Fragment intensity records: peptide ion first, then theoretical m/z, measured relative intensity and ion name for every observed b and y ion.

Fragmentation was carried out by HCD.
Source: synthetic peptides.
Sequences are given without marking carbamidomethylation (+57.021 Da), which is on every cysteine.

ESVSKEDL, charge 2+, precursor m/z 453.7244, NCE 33
132.102 31 y1+
217.082 11 b2+
247.129 10 y2+
345.687 4 y6++
376.171 5 y3+
504.266 27 y4+
531.277 2 b5+
591.298 100 y5+
690.367 17 y6+
775.347 2 b7+
777.399 7 y7+

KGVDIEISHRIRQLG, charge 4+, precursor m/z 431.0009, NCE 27
285.192 4 b3+
322.858 2 y8+++
360.553 6 y9+++
400.219 39 b4+
403.567 1 y10+++
440.267 11 y7++
441.261 3 y11+++
483.783 72 y8++
513.303 24 b5+
540.325 100 y9++
604.847 55 y10++
642.346 12 b6+
661.389 3 y11++
718.902 5 y12++

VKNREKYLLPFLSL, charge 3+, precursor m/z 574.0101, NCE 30
132.102 48 y1+
219.134 100 y2+
228.171 2 b2+
332.218 3 y3+
378.230 2 b6++
459.761 2 b7++
516.303 5 b8++
572.846 32 b9++
576.339 2 y5+
621.372 9 b10++
627.357 2 b5+
689.423 2 y6+
694.906 92 b11++
746.930 2 y12++
751.448 58 b12++
755.452 2 b6+
794.964 18 b13++
918.516 3 b7+
1031.600 5 b8+
1144.684 15 b9+

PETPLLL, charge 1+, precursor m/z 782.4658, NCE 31
227.103 49 b2+
245.186 32 y2+
328.150 100 b3+
358.270 5 y3+
425.203 6 b4+
455.323 86 y4+
538.287 44 b5+
556.370 23 y5+
651.371 29 b6+

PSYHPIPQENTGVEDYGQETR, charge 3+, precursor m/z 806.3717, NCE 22
485.214 17 b4+
582.267 33 b5+
590.289 33 y5+
632.801 67 b11++
661.312 50 b12++
695.351 67 b6+
710.846 83 b13++
753.353 33 y6+
775.368 83 b14++
832.881 50 b15++
861.882 100 y15++
868.380 50 y7+
914.413 17 b16++
966.950 17 y17++
997.422 83 y8+
1153.512 50 y10+

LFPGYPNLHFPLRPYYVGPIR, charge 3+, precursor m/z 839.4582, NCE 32
175.119 8 y1+
261.160 5 b2+
665.885 18 y11++
739.419 14 y12++
807.949 24 y13++
864.491 5 y14++
921.512 9 y15++
964.525 6 y8+
970.039 100 y16++
1051.570 7 y17++
1080.081 21 y18++
1128.607 59 y19++

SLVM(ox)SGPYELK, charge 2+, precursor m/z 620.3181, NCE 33
147.113 18 y1+
201.123 100 b2+
260.197 26 y2+
300.192 27 b3+
389.239 9 y3+
447.227 6 b4+
470.726 14 y8++
520.260 19 y9++
552.303 3 y4+
591.281 1 b6+
649.356 18 y5+
706.377 33 y6+
793.409 86 y7+
940.444 62 y8+
1039.513 27 y9+

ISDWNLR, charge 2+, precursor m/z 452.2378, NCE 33
175.119 23 y1+
201.123 10 b2+
288.203 5 y2+
402.246 8 y3+
588.325 48 y4+
616.273 2 b5+
703.352 42 y5+
790.384 100 y6+

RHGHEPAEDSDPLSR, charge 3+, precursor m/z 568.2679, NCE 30
175.119 5 y1+
236.648 6 y4++
244.627 22 b4++
262.151 4 y2+
294.167 5 b2+
309.149 51 b5++
351.189 4 b3+
357.675 38 b6++
375.235 2 y3+
393.194 30 b7++
457.715 23 b8++
472.288 100 y4+
488.248 36 b4+
515.228 21 b9++
543.757 71 y10++
558.745 6 b10++
587.315 9 y5+
616.258 37 b11++
617.290 92 b5+
664.784 1 b12++
674.347 23 y6+
785.380 4 b7+
789.374 34 y7+
914.423 1 b8+
918.416 33 y8+
989.453 22 y9+
1086.506 29 y10+
1231.509 2 b11+

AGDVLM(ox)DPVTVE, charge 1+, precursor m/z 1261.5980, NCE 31
148.060 4 y1+
244.093 33 b3+
247.129 4 y2+
343.161 45 b4+
348.177 16 y3+
447.245 4 y4+
456.245 50 b5+
544.298 76 y5+
603.281 54 b6+
659.325 22 y6+
718.308 100 b7+
806.360 4 y7+
815.360 9 b8+
914.429 31 b9+
1015.477 16 b10+
1114.545 8 b11+